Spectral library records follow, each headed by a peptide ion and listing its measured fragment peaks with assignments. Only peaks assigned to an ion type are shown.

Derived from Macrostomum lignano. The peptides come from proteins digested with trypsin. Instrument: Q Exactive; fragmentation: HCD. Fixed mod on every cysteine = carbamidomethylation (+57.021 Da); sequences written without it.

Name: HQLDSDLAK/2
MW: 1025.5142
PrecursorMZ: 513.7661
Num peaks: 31
101.072 5 imm Q
110.072 100 imm H
129.102 41 y1-H2O
130.086 26 y1-NH3
147.113 33 y1
157.134 4 internal LA-CO
185.129 7 internal LA
200.140 5 y2-H2O
201.124 4 y2-NH3
218.150 21 y2
248.114 4 b2-H2O
249.098 16 b2-NH3
266.125 28 b2
316.151 3 y6-NH3²⁺
318.093 3 internal DSD
331.234 12 y3
361.199 5 b3-H2O
379.209 3 b3
431.178 7 internal LDSD
494.236 5 b4
533.294 9 y5
648.321 7 y6
678.282 4 b6-H2O
696.295 26 b6
761.405 16 y7
781.384 3 a7
809.380 9 b7
871.454 3 y8-H2O
872.439 7 y8-NH3
880.416 3 b8
889.463 7 y8
Confidence: confident

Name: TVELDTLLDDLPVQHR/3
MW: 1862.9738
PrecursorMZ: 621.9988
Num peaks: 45
101.072 10 imm Q
102.056 2 imm E
110.072 3 imm H
158.093 2 y1-NH3
169.134 4 internal PV-CO
173.129 100 a2
175.119 15 y1
183.113 2 b2-H2O
183.150 13 internal LP-CO
187.144 6 internal TL-CO
189.087 2 internal DT-CO
197.129 7 internal PV
199.072 3 internal DT-H2O
199.181 5 internal LL-CO
201.124 21 b2
211.145 9 internal LP
215.139 12 internal TL
217.082 5 internal DT
225.124 4 internal EL-H2O
227.176 3 internal LL
229.118 5 internal VE
243.134 4 internal EL
295.153 2 y2-NH3
310.213 6 internal LPV
312.156 11 b3-H2O
312.178 6 y2
318.682 5 y5²⁺
325.187 2 internal PVQ
330.166 9 b3
340.151 4 internal ELD-H2O
342.203 2 internal VEL
344.146 4 internal LDD
358.161 2 internal ELD
440.237 4 y3
441.198 6 internal DDLP
443.251 3 b4
457.230 2 internal VELD
459.210 2 internal ELDT
539.306 3 y4
619.332 2 y5-NH3
636.358 26 y5
749.443 9 y6
864.469 7 y7
979.498 9 y8
1092.577 6 y9
Confidence: confident

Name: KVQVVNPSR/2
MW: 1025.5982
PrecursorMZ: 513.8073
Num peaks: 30
101.072 8 imm Q
101.108 10 a1
112.087 5 imm R-NH3
157.109 3 y1-H2O
158.092 6 y1-NH3
175.119 33 y1
200.140 7 internal VQ-CO
200.176 3 a2
210.160 9 b2-H2O
211.144 7 b2-NH3
228.135 13 internal VQ
228.171 12 b2
327.202 5 internal VQV
338.218 8 b3-H2O
339.203 6 b3-NH3
342.177 13 y3-NH3
356.230 5 b3
359.204 16 y3
391.220 14 y7-H2O²⁺
427.302 4 a4
455.300 3 b4
456.220 7 y4-NH3
473.246 19 y4
505.294 6 p-NH3²⁺
572.316 41 y5
671.384 46 y6
781.432 7 y7-H2O
782.417 11 y7-NH3
799.443 100 y7
898.511 49 y8
Confidence: confident

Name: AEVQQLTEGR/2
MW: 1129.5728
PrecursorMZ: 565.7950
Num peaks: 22
101.072 12 imm Q
102.055 13 imm E
158.092 5 y1-NH3
173.092 48 a2
175.119 16 y1
201.087 100 b2
228.134 27 internal VQ
232.141 32 y2
257.125 7 internal QQ
300.155 14 b3
356.193 6 internal VQQ
361.183 16 y3
407.214 22 y7-H2O²⁺
462.231 46 y4
575.315 47 y5
685.364 10 y6-H2O
686.347 15 y6-NH3
703.374 61 y6
813.422 6 y7-H2O
814.407 22 y7-NH3
831.433 46 y7
930.501 27 y8
Confidence: confident

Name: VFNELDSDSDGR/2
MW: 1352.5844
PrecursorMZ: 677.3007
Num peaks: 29
102.056 9 imm E
120.081 100 imm F
158.093 6 y1-NH3
175.119 22 y1
201.124 12 internal LD-CO
215.139 9 internal EL-CO
216.098 15 internal NE-CO
219.150 79 a2
226.083 13 internal NE-H2O
229.119 5 internal LD
232.141 61 y2
243.134 6 internal EL
244.093 35 internal NE
247.144 30 b2
262.119 19 internal FN
357.177 10 internal NEL
361.190 13 b3
391.162 13 internal FNE
434.200 31 y4
490.230 7 b4
549.226 10 y5
636.259 47 y6
751.286 64 y7
864.370 44 y8
975.404 5 y9-H2O
993.413 21 y9
1090.431 9 y10-NH3
1107.456 39 y10
1254.523 5 y11
Confidence: confident